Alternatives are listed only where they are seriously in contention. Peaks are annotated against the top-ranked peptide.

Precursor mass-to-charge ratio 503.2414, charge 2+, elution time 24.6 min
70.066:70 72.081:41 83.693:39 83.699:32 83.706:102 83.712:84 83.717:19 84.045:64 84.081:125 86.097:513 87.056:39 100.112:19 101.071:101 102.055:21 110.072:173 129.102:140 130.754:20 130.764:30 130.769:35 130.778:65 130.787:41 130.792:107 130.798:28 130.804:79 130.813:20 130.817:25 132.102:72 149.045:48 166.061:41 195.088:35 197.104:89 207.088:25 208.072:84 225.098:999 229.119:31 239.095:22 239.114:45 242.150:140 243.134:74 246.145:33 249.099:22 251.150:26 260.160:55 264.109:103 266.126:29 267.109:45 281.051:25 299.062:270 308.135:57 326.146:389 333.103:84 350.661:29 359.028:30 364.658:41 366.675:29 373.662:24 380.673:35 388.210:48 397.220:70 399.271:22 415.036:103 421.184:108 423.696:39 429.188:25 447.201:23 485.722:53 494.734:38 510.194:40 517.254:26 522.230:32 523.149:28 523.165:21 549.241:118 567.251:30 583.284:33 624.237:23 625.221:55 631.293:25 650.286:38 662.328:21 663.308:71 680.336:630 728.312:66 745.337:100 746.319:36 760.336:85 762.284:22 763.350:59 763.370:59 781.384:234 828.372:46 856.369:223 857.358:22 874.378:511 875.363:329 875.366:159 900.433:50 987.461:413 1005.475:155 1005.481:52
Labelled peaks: 70.066 Imm-P; 84.045 Imm-E-H2O; 86.097 Imm-L/I; 101.071 Imm-Q; 102.055 Imm-E; 110.072 Imm-H; 132.102 y1; 197.104 a2; 207.088 b2-H2O; 225.098 b2; 239.114 HT internal; 242.150 y2-H2O; 243.134 y2-NH3; 249.099 EH-H2O internal; 260.160 y2; 266.126 HQ internal; 267.109 EH internal; 308.135 b3-H2O; 326.146 b3; 364.658 b7-H2O++; 373.662 b7++; 397.220 y3; 421.184 PGEH internal; 549.241 PGEHQ internal; 583.284 y5; 662.328 y6-H2O; 663.308 y6-NH3; 680.336 y6; 728.312 b7-H2O; 746.319 b7; 763.370 y7-H2O; 781.384 y7; 856.369 b8-H2O; 857.358 b8-NH3; 874.378 b8; 900.433 y8-H2O; 1005.475 parent
Plausible peptides: {"SHTPGEHQI": 0.99}
Elemental formula: C42H64N14O15 | Mass error: +0.7 ppm | Share of listed intensity explained: 58% | Bonds covered: 6 of 8 | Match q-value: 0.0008 | Organism: Homo sapiens | Measured neutral mass: 1004.468 Da | Order not fixed by the main ion series: S1-H2, G5-E6

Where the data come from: The sample was taken from Homo sapiens. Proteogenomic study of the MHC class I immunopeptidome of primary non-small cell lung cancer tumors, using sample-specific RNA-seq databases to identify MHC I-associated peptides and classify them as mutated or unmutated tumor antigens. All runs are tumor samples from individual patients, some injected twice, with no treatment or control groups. Sample details: material: lung tumor tissue; clinical group: non-small cell lung carcinoma; extract: MHC class I immunoprecipitation (W6/32), eluted peptides. No enzymatic digestion preceded the measurement of these peptides. Note that the instrument was orbitrap.